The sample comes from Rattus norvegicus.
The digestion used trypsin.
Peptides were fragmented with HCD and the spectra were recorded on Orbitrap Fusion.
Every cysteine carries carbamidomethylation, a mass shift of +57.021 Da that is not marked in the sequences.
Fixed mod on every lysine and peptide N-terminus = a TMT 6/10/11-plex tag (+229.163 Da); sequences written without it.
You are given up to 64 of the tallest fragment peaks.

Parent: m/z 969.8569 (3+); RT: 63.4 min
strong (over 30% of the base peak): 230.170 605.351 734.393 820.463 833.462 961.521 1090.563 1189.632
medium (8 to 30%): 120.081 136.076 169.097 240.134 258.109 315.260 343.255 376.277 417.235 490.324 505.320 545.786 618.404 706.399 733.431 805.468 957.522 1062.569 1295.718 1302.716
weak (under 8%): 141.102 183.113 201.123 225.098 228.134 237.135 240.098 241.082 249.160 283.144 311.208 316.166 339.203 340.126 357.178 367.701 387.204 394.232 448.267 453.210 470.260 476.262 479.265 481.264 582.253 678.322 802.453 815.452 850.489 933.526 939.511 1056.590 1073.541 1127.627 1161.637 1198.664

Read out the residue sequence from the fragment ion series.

Since the precursor at m/z 969.8569 has charge 3+, its neutral mass is 2906.549 Da.

y-ion ladder, read starting at the C-terminus, from H2O plus a proton (19.018):
y1 376.277: +357.259 = K(+229.16)
y2 505.320: +129.043 = E
y3 618.404: +113.084 = L/I
y4 733.431: +115.027 = D
y5 820.463: +87.032 = S
y6 957.522: +137.059 = H
y7 1056.590: +99.068 = V
y8 1127.627: +71.037 = A
y9 1198.664: +71.037 = A
y10 1295.718: +97.054 = P
The last y ion falls 1611.84 short of MH+, which corresponds to a gap, not read here

From a start of one proton (1.007), the b ions read from the N-terminal end:
b1 343.255: +342.248 = L/I with the terminal +229.16
b2 490.324: +147.069 = F
b3 605.351: +115.027 = D
b4 734.393: +129.042 = E
b5 833.462: +99.069 = V
b6 961.521: +128.059 = Q
b7 1090.563: +129.042 = E
b8 1189.632: +99.069 = V
b9 1302.716: +113.084 = L/I

b 1302.716 plus y 1295.718 differs from the neutral mass plus two protons by 310.13 = a gap that fits F + Y (order open)

These singly charged ions give only part of the sequence: LFDEVQEVL[310.13]PAAVHSDLEK. I and L are not distinguished.

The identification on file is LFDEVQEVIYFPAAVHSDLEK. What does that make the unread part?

- YF: calculated 310.132, observed 310.13
The peptide's calculated mass is 2906.547 Da.

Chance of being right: 99%
Interpreted peaks: 376.277 (y1), 505.320 (y2), 618.404 (y3), 733.431 (y4), 820.463 (y5), 957.522 (y6), 479.265 (y6 2+), 1056.590 (y7), 1127.627 (y8), 1198.664 (y9), 1295.718 (y10), 343.255 (b1), 490.324 (b2), 605.351 (b3), 734.393 (b4), 833.462 (b5), 961.521 (b6), 1090.563 (b7), 1189.632 (b8), 1302.716 (b9), 802.453 (y5-H2O), 939.511 (y6-H2O), 470.260 (y6-H2O 2+), 815.452 (b5-H2O), 1073.541 (b7-NH3), 315.260 (a1), 706.399 (a4), 805.468 (a5), 933.526 (a6), 1062.569 (a7), 1161.637 (a8), 141.102 (int. PA-CO), 169.097 (int. PA), 225.098 (int. HS), 228.134 (int. VQ), 237.135 (int. VH), 240.098 (int. QE-H2O), 240.134 (int. PAA), 258.109 (int. QE), 316.166 (int. FPA), 339.203 (int. PAAV), 340.126 (int. HSD), 357.178 (int. EVQ), 387.204 (int. FPAA), 453.210 (int. HSDL), 476.262 (int. PAAVH), 120.081 (imm. F), 136.076 (imm. Y), 230.170 (intact tag)